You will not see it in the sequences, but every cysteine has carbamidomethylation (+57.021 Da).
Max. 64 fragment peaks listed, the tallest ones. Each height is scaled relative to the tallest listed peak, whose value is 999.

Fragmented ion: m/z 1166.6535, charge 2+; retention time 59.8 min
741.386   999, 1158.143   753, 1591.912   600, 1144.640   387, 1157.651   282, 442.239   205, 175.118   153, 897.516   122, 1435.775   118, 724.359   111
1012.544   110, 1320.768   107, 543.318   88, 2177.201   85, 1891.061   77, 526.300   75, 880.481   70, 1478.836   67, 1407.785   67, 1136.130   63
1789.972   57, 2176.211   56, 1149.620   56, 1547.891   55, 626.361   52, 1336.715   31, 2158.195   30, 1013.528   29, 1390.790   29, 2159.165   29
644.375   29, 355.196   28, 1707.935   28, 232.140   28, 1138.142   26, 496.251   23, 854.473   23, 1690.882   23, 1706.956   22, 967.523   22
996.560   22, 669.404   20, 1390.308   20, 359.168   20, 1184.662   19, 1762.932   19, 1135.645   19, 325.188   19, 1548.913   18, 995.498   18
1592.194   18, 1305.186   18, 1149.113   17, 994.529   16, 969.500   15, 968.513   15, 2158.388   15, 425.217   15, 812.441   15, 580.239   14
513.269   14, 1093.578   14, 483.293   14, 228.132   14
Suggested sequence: RGVEAIDLGTPINVPVGTPTLGR
Certainty: very high, 99%
Modified residues: none
Chemical formula: C102H174N30O32
Monoisotopic mass: 2331.2910 Da
Share of listed intensity explained: 82%
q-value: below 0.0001
Observed mass: 2331.292 Da
Fragment ions:
741.386   999 <b7>, 1158.143   753 <precursor-NH3++>, 1591.912   600 <y16>, 1144.640   387 <unknown>, 1157.651   282 <precursor-H2O++>, 442.239   205 <b4>, 175.118   153 <y1>, 897.516   122 <y9>, 1435.775   118 <b14>, 724.359   111 <b7-NH3>
1012.544   110 <b10>, 1320.768   107 <y13>, 543.318   88 <y5>, 2177.201   85 <y22 M+1>, 1891.061   77 <y19>, 526.300   75 <y5-NH3>, 880.481   70 <y9-NH3>, 1478.836   67 <y15>, 1407.785   67 <a14>, 1136.130   63 <unknown>
1789.972   57 <b18>, 2176.211   56 <y22>, 1149.620   56 <unknown>, 1547.891   55 <unknown>, 626.361   52 <b6>, 1336.715   31 <b13>, 2158.195   30 <b22>, 1013.528   29 <unknown>, 1390.790   29 <unknown>, 2159.165   29 <y22-NH3>
644.375   29 <y6>, 355.196   28 <internal-PVGT>, 1707.935   28 <unknown>, 232.140   28 <y2>, 1138.142   26 <unknown>, 496.251   23 <b5-NH3>, 854.473   23 <b8>, 1690.882   23 <unknown>, 1706.956   22 <y17>, 967.523   22 <unknown>
996.560   22 <unknown>, 669.404   20 <unknown>, 1390.308   20 <unknown>, 359.168   20 <unknown>, 1184.662   19 <unknown>, 1762.932   19 <unknown>, 1135.645   19 <unknown>, 325.188   19 <internal-PIN>, 1548.913   18 <unknown>, 995.498   18 <b10-NH3>
1592.194   18 <unknown>, 1305.186   18 <unknown>, 1149.113   17 <unknown>, 994.529   16 <b20++>, 969.500   15 <unknown>, 968.513   15 <unknown>, 2158.388   15 <unknown>, 425.217   15 <b4-NH3>, 812.441   15 <unknown>, 580.239   14 <unknown>
513.269   14 <b5>, 1093.578   14 <unknown>, 483.293   14 <unknown>, 228.132   14 <internal-IN>

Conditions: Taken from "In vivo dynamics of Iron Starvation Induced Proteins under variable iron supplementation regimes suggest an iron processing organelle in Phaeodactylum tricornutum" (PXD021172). Taxon: Phaeodactylum tricornutum. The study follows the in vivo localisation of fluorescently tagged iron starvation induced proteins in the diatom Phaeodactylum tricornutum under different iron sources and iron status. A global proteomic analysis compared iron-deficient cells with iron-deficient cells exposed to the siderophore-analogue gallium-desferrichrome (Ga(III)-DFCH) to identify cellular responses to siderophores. Recorded for this sample: material: cells. The sample was digested using trypsin. Note that the instrument was Q Exactive Plus.